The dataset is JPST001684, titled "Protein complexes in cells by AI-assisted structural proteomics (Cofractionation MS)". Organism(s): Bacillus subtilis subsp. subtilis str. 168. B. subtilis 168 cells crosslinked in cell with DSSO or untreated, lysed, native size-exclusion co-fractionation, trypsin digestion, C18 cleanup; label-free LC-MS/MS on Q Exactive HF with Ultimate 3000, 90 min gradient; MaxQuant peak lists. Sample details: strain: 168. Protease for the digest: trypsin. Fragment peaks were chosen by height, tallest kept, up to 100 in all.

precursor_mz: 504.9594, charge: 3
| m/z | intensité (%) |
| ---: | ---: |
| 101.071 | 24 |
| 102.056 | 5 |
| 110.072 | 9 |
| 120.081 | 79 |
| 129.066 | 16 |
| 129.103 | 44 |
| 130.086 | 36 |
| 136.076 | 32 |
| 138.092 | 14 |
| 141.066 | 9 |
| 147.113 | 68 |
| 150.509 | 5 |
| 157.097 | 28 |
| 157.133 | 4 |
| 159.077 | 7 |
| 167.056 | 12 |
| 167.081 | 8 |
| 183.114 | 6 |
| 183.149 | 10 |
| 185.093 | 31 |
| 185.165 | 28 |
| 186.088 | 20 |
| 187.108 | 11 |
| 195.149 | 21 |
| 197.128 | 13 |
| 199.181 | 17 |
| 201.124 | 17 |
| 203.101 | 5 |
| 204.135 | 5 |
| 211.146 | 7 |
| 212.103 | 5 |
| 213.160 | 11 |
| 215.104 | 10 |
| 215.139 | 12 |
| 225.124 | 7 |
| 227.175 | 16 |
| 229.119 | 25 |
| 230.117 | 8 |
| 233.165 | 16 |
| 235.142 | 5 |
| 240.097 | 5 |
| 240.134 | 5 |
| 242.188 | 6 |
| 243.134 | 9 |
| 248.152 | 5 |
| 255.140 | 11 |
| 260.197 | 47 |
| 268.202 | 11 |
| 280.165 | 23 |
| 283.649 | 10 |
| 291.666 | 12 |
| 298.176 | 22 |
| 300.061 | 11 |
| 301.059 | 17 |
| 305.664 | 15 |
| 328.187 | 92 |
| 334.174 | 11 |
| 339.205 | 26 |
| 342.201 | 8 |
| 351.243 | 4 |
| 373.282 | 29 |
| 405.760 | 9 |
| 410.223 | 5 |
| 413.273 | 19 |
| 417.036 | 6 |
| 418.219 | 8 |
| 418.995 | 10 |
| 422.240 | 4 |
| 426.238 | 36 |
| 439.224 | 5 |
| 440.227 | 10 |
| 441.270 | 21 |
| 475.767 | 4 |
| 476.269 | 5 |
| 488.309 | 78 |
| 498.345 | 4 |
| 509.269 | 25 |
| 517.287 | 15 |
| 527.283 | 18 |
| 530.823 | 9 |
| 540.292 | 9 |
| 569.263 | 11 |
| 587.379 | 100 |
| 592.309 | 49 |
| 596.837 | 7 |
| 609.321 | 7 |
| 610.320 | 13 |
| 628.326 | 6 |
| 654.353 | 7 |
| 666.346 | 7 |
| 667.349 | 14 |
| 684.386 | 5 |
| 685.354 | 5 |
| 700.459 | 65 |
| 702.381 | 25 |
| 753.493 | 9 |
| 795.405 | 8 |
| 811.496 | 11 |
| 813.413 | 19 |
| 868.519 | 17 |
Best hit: SPIQTTGQLVDLIK
Estimated confidence: good
Elemental formula: C67H117N17O22 | Matched intensity: 64% | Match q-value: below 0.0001 | From protein: Ribosomal RNA small subunit methyltransferase H (rsmH, Q07876) | Species: Bacillus subtilis | Measured neutral mass: 1511.856 Da | Order taken from the database: S1-P2
Interpreted peaks: 101.07 (imm. Q), 129.10 (y1-18), 130.09 (y1-17), 141.07 (int(TG-18)), 147.11 (y1), 157.10 (a2), 159.08 (int(TG)), 167.08 (b2-18), 183.15 (int(PI-28)), 185.09 (b2), 185.17 (int(LV-28)), 186.09 (int(GQ)), 187.11 (int(VD-28)), 199.18 (int(LI-28)), 201.12 (int(DL-28)), 203.10 (int(TT)), 211.15 (int(PI)), 213.16 (int(LV)), 215.10 (int(VD)), 227.18 (int(LI)), 229.12 (int(DL)), 242.19 (y2-18), 260.20 (y2), 280.17 (b3-18), 298.18 (b3), 328.19 (int(LVD)), 339.21 (int(PIQ)), 342.20 (int(DLI)), 373.28 (y3), 405.76 (y7-18^2+), 426.24 (b4), 441.27 (int(LVDL)), 488.31 (y4), 509.27 (b5-18), 527.28 (b5), 587.38 (y5), 610.32 (b6-18), 628.33 (b6), 667.35 (b7-18), 685.35 (b7), 700.46 (y6), 795.41 (b8-18), 811.50 (y7-17), 813.41 (b8), 868.52 (y8-17)